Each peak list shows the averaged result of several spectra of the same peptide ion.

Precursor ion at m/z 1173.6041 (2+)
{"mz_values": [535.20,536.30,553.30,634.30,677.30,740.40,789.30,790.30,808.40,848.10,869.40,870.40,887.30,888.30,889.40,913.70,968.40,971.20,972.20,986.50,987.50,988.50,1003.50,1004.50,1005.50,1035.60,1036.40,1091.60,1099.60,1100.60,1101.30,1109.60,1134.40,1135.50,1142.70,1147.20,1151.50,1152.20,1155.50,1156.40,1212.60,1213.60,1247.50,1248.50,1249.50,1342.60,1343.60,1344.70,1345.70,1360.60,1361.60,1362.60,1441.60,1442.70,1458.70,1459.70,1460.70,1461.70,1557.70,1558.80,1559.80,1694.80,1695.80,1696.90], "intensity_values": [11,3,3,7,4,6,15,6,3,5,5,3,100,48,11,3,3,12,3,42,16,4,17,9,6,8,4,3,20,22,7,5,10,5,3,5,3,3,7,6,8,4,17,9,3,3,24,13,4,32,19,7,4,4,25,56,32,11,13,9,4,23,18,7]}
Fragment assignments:
ion	m/z
y7	887.30
b13	1459.70
y8	986.50
b13 isotope	1460.70
b12	1360.60
y12	1458.70
y11	1343.60
y14	1694.80
y9	1099.60
b12 isotope	1361.60
y14 isotope	1695.80
b9	1003.50
b11	1247.50
y8 isotope	987.50
b7	789.30
y11 isotope	1344.70
y13	1557.70
b17++	971.20
b5-H2O	535.20
b10	1134.40
b11 isotope	1248.50
b9 isotope	1004.50
y13 isotope	1558.80
b18++	1035.60
y10	1212.60
b6-H2O	634.30
y14++	848.10
b10 isotope	1135.50
y7-H2O	869.40
b13-NH3	1442.70
y10 isotope	1213.60
y5	677.30
b12-H2O	1342.60
b5	553.30
y8-H2O	968.40
Candidate peptides:
1) Q[-17.0265]LINTVHVDMLIVPLRDEEE [99%]
Modifications: cyclisation to pyroglutamate on Q1; Cleavages seen: 12 of 19; Protein's organism: Escherichia coli; Order not fixed by the main ion series: Q1-T5, P14-L15, R16-D17

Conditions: Taxonomy: Escherichia coli. Method used for fragmentation: CID. The fragment scans are low resolution (about ±0.5 m/z).